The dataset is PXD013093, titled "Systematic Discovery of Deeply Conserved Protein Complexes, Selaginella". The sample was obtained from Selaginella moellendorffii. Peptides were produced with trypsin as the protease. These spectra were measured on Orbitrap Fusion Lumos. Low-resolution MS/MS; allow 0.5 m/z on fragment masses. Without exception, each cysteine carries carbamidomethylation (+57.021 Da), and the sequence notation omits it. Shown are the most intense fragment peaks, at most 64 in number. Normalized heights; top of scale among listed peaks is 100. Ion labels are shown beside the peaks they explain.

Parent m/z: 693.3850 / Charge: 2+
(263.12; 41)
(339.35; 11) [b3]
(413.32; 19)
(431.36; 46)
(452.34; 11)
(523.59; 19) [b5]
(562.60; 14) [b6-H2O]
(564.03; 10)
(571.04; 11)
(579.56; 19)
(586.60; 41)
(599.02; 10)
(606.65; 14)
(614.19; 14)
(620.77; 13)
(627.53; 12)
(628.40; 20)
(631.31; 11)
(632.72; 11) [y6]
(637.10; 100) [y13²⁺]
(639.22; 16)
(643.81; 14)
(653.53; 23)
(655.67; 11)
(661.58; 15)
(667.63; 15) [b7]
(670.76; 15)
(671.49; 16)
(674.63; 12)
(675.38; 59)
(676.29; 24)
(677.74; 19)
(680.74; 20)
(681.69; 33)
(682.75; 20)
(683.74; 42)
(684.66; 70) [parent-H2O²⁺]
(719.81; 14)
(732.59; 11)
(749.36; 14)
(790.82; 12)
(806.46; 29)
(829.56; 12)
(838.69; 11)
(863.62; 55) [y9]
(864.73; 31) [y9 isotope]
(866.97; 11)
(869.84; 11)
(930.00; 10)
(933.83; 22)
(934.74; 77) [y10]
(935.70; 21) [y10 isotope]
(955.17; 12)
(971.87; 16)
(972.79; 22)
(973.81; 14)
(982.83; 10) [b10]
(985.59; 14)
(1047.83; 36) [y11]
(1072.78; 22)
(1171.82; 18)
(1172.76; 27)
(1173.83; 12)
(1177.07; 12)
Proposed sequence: LPQLAGSSIDAVSK (high, 99%)
Formula: C60H104N16O21; Calculated monoisotopic mass: 1384.7562 Da; Mass error: -0.5 ppm; Explained intensity: 33%; Cleavages seen: 7 of 13; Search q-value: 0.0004